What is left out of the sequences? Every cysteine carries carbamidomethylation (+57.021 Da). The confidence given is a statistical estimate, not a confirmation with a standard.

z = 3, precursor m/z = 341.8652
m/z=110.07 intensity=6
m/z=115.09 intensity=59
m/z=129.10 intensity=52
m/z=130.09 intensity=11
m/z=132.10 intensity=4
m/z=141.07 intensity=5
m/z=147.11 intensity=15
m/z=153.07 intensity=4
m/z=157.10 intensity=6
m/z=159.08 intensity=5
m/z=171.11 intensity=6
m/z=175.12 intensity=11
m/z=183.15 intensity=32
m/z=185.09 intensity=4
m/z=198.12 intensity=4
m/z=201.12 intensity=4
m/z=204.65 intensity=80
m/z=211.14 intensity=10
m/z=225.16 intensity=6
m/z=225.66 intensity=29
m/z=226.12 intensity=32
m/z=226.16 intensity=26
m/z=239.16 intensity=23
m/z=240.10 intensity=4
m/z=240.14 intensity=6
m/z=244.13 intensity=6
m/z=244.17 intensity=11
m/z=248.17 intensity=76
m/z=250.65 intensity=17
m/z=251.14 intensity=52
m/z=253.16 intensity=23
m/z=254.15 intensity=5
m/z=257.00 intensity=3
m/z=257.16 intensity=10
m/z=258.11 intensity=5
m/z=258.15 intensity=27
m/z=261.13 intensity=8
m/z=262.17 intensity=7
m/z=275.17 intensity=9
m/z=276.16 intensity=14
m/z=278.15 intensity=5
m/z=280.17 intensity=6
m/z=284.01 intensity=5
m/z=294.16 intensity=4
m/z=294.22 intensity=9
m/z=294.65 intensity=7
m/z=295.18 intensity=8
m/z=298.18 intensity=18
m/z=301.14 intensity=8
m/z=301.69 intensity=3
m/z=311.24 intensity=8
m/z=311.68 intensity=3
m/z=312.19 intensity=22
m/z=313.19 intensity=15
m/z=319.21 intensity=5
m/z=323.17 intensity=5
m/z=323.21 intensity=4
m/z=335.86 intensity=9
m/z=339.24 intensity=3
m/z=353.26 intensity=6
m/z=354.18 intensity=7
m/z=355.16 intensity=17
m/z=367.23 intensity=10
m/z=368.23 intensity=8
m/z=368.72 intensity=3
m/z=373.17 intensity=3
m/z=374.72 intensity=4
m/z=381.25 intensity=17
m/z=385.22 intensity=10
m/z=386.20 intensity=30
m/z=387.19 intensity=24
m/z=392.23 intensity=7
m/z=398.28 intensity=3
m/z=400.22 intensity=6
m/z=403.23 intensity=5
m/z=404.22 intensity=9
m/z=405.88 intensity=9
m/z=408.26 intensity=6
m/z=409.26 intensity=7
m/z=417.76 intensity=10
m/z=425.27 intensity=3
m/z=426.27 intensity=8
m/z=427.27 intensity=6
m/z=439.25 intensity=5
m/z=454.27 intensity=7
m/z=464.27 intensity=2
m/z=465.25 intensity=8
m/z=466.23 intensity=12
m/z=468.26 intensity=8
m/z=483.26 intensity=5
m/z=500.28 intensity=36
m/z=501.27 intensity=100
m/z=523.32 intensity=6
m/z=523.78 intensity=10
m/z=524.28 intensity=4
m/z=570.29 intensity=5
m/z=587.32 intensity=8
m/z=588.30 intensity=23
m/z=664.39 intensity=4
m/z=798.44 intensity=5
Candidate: PKPISPQQ[Deamidated]K (confidence 70%); PKPISPQ[Deamidated]QK (confidence 20%)
The peaks do not settle the modification site.
Source protein: Protein cordon-bleu (COBL, O75128)
Protein's organism: Homo sapiens
Marked peaks (best match): y1-H2O 129.10 | y1-NH3 130.09 | y1 147.11 | b2 226.16 | y4++ 251.14 | b5-H2O++ 253.16 | y2-H2O 258.15 | b5++ 262.17 | y2 276.16 | internal PIS-H2O 280.17 | y5++ 294.65 | internal PIS 298.18 | b6-H2O++ 301.69 | b3 323.21 | p-H2O+++ 335.86 | internal KPI 339.24 | internal PQQ[Deamidated] 355.16 | b7++ 374.72 | y3-H2O 386.20 | y3-NH3 387.19 | y3 404.22 | internal KPIS 426.27 | b8++ 439.25 | y4-H2O 483.26 | y4 501.27 | b5 523.32 | y5-H2O 570.29 | y5 588.30 | y7 798.44

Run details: Source species: Homo sapiens. MS2 fragmentation method: HCD.